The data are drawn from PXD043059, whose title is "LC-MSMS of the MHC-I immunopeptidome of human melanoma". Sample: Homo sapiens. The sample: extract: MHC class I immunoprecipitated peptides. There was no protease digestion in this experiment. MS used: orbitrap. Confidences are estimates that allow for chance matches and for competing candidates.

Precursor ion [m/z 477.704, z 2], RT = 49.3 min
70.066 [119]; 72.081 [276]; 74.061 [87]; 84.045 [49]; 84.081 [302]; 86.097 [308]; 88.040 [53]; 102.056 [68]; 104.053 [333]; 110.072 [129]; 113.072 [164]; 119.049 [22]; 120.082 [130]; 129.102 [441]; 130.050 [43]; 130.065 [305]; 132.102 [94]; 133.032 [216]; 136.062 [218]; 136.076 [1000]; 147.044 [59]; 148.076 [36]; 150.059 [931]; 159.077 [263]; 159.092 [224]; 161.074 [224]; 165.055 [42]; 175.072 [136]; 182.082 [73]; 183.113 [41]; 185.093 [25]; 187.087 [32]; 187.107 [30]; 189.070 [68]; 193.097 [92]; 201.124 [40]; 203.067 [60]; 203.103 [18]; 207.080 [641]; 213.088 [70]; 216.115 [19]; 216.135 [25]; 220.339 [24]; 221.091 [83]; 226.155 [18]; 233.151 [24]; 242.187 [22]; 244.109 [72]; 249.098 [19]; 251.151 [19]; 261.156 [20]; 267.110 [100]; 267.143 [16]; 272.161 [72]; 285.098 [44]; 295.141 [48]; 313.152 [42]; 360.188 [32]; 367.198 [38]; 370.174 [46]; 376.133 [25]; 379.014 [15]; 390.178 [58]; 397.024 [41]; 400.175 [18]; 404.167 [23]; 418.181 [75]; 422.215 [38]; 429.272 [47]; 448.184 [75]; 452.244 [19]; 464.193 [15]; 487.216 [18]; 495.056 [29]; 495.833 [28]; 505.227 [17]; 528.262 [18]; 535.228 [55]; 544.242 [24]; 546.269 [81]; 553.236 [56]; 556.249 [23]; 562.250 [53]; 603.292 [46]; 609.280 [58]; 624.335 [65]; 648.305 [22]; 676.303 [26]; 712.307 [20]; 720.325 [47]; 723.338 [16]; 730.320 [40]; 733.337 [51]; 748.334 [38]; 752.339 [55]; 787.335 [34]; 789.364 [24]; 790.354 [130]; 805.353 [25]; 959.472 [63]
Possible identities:
  DSKSSGWGM (98%)
Mods: none
Calculated mass: 953.3913 Da
Explained intensity: 32%
Source protein: TAR DNA-binding protein 43 (TARDBP, Q13148)
Residues: 406-414
Species: Homo sapiens
Fragment matches: 150.059 is y1, 207.080 is y2, 104.053 is imm. M, 84.081 is imm. K-NH3, 159.092 is imm. W, 175.072 is a2, 244.109 is b5-H2O^2+, 189.070 is y2-H2O, 203.067 is b2, 752.339 is y7, 88.040 is a1, 562.250 is b6, 313.152 is b3-H2O, 730.320 is b7-H2O, 748.334 is b7, 787.335 is b8-H2O, 360.188 is int(KSSG), 805.353 is b8, 544.242 is b6-H2O, 487.216 is b5-H2O, 505.227 is b5